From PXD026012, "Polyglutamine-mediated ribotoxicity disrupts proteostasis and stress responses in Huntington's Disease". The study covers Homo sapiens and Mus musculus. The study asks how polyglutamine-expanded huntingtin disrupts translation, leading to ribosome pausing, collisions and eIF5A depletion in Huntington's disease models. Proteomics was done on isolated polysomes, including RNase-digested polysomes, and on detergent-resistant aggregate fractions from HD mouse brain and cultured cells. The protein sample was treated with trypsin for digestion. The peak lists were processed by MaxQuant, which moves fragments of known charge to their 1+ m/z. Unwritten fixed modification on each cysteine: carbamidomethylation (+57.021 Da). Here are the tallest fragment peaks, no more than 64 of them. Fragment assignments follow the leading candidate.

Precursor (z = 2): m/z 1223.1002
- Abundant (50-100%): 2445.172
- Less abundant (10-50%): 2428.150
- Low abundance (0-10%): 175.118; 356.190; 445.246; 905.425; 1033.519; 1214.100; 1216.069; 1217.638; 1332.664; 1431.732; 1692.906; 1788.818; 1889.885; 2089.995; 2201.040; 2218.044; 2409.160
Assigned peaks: nothing assigned
Proposed sequence: unassigned
Observed mass: 2444.186 Da